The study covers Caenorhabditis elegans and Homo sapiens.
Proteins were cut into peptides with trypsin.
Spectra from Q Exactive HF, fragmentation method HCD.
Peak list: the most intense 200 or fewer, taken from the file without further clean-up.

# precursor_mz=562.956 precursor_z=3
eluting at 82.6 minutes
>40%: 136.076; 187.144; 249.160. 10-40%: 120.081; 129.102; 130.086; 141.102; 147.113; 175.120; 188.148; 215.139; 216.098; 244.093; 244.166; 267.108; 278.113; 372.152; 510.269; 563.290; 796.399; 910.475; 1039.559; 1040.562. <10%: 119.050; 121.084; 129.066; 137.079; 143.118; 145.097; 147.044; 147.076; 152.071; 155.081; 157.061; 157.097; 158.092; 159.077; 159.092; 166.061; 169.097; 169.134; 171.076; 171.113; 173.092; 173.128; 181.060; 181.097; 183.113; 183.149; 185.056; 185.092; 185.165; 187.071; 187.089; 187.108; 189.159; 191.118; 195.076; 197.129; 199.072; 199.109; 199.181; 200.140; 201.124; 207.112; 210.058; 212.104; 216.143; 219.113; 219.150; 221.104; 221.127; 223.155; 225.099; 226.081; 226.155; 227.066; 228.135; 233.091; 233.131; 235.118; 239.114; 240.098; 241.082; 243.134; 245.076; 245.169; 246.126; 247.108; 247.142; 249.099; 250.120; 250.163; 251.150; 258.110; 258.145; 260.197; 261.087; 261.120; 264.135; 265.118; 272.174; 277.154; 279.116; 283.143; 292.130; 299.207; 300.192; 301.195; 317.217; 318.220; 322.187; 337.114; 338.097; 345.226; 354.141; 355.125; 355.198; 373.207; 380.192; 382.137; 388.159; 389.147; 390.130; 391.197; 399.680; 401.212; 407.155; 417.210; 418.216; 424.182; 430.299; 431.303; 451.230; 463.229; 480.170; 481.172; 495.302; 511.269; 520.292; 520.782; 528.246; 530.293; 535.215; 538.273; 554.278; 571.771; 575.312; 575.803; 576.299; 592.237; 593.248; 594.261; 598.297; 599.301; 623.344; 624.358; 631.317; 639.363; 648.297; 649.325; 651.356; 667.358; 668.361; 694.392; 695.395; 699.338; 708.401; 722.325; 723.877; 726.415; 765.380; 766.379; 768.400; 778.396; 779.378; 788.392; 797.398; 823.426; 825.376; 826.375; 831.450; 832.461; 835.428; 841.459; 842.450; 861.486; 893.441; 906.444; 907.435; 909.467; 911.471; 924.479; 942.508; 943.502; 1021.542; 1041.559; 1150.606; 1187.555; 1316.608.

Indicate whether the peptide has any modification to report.
The answer is no.

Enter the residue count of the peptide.
Residues: 14.

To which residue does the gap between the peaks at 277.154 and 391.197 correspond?
Gap: 114.043 | Match: asparagine (N) | Residue mass: 114.043

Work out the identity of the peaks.
Imm-F (120.081) | Imm-F isotope (121.084) | y1-H2O (129.102) | y1-NH3 (130.086) | Imm-Y (136.076) | Imm-Y isotope (137.079) | y1 (147.113) | int(PT-CO) (171.113) | int(PT-H2O) (181.097) | y3 2+ (187.108) | int(FA-CO) (191.118) | int(PT) (199.109) | int(NE-CO) (216.098) | int(FA) (219.113) | int(LH-CO) (223.155) | int(NE-H2O) (226.081) | y2-H2O (226.155) | int(HE-CO) (239.114) | int(EQ-H2O) (240.098) | int(NE) (244.093) | y2 (244.166) | y2 isotope (245.169) | int(HE-H2O) (249.099) | a2 (249.160) | int(YN-CO) (250.120) | a2 isotope (250.163) | int(LH) (251.150) | int(EQ) (258.110) | int(HE) (267.108) | b2 (277.154) | int(YN) (278.113) | int(YN) isotope (279.116) | int(ALH) (322.187) | int(NEQ-H2O) (354.141) | y3-H2O (355.198) | int(NEQ) (372.152) | y3 (373.207) | int(LHE) (380.192) | int(YNE-H2O) (389.147) | b3 (391.197) | int(YNE) (407.155) | int(ALHE) (451.230) | y4 (510.269) | y4 isotope (511.269) | y9 2+ (520.292) | int(YNEQ) (535.215) | y10-H2O 2+ (575.312) | y10-NH3 2+ (575.803) | y5 (623.344) | b5 (648.297) | b11-NH3 2+ (649.325) | int(PTFALH) (667.358) | int(PTFALH) isotope (668.361) | y6 (694.392) | y6 isotope (695.395) | y7 (841.459) | y8 (942.508) | y9-H2O (1021.542) | y9 (1039.559) | y9 isotope (1040.562) | y9 2nd isotope (1041.559) | y10-NH3 (1150.606)

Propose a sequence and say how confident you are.
#1 IYNEQPTFALHEPK	99%
Further peaks fit a co-eluting peptide: LREVVETPLLHPER/3 at m/z 563.32, with y1 (175.120) | y3 (401.212) | y4 (538.273) | y5 (651.356) | b6 (726.415)